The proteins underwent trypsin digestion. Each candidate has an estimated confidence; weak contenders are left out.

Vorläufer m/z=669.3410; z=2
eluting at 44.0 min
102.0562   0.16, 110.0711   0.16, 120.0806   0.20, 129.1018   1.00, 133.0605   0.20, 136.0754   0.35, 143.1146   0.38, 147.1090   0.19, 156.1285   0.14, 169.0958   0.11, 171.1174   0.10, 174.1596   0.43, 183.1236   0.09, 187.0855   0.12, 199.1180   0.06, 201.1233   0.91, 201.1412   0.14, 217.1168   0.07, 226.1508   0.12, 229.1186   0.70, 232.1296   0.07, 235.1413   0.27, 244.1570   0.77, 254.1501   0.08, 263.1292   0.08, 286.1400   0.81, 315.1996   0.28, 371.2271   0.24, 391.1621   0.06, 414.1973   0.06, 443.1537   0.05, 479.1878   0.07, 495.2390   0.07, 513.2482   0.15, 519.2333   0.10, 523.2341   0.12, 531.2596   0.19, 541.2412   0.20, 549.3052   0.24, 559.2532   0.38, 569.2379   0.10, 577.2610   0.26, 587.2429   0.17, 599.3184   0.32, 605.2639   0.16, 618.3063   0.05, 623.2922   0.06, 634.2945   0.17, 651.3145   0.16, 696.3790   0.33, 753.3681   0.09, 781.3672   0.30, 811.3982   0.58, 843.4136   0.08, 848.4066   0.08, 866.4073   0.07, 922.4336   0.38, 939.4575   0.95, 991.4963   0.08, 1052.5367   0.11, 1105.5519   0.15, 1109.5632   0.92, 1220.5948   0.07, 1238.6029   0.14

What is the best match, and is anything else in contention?
VEGIQDFSFAPK (confidence 99%)

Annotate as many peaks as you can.
102.0562 (imm. E), 120.0806 (imm. F), 129.1018 (y1-H2O), 169.0958 (int. AP), 201.1233 (a2), 229.1186 (b2), 286.1400 (b3), 315.1996 (y3), 391.1621 (int. QDF), 414.1973 (int. GIQD), 549.3052 (y5), 696.3790 (y6), 811.3982 (y7), 922.4336 (y8-NH3), 939.4575 (y8), 1052.5367 (y9), 1109.5632 (y10), 1220.5948 (y11-H2O), 1238.6029 (y11)

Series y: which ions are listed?
y3, y5, y6, y7, y8, y9, y10 and y11.

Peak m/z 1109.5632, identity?
What appears at m/z 1109.5632 is y10, namely the last 10 residues (GIQDFSFAPK), charge 1+.

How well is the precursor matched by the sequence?
Calculation gives m/z 669.3404, hence an error of +0.8 ppm.

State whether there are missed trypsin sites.
None present.